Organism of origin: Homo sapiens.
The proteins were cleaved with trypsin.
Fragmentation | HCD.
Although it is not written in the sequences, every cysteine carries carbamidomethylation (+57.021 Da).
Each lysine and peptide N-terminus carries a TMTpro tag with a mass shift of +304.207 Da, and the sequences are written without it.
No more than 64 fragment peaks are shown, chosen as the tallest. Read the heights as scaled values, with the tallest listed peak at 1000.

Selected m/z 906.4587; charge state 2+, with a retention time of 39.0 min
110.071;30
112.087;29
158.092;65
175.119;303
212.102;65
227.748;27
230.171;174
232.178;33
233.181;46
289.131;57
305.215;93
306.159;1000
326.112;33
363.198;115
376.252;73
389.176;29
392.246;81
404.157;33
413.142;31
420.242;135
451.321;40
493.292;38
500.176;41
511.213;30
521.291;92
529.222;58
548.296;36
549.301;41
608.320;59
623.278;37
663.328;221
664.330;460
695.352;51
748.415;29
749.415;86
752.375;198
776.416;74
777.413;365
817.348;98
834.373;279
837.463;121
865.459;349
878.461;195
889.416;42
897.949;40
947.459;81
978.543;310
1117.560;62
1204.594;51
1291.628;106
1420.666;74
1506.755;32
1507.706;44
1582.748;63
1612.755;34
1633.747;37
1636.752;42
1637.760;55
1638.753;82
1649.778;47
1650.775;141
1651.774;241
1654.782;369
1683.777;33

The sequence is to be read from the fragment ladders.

Precursor neutral mass is 1810.903 Da (m/z 906.4587, charge state 2+).

Take water plus a proton (19.018) as the start and read the y series from the C-terminus:
y1 175.119: +156.101 = R
y2 306.159: +131.040 = M
y 623.278: +317.119 = a gap that may be M + W (this step gives no order)
y 834.373: +211.095 = a gap that may be N + P (this step gives no order)
y 947.459: +113.086 = L/I
y 1117.560: +170.101 = a gap that may be A + V, or G + L/I (this step gives no order)
y 1204.594: +87.034 = S
y 1291.628: +87.034 = S
y 1420.666: +129.038 = E
End of the y ladder to MH+: 391.24 = S with the terminal +304.21

b ladder from the N-terminus, baseline proton = 1.007:
b1 392.246: +391.239 = S with the terminal +304.21
b2 521.291: +129.045 = E
b3 608.320: +87.029 = S
b4 695.352: +87.032 = S
b5 752.375: +57.023 = G
b6 865.459: +113.084 = L/I
b7 978.543: +113.084 = L/I
b 1506.755: +528.212 = a stretch that the mass alone does not identify
Whole peptide (MH+, less water) minus the last b ion: 287.14 = a gap that may be M + R, or T + W (this step gives no order)

Reading, N- to C-terminus: SESSGLL[gap 211.095][gap 317.119]MR (unresolved stretches are given as masses). Read L as L or I.

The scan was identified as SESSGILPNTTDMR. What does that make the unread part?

211.095 Da is PN, whose residues add up to 211.096.
317.119 Da is TTD, whose residues add up to 317.122.
Total: 1810.906 Da calculated, 1810.903 Da from the precursor.

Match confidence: 99%
Peak labels:
  112.087 Imm-R-NH3
  158.092 y1-NH3
  175.119 y1
  212.102 internal PN
  289.131 y2-NH3
  305.215 cleaved tag
  306.159 y2
  392.246 b1
  404.157 y3-NH3
  493.292 a2
  521.291 b2
  529.222 internal PNTTD
  608.320 b3
  623.278 y5
  695.352 b4
  752.375 b5
  817.348 y7-NH3
  834.373 y7
  837.463 a6
  865.459 b6
  897.949 precursor-NH3++
  947.459 y8
  978.543 b7
  1117.560 y10
  1204.594 y11
  1291.628 y12
  1420.666 y13
  1506.755 b12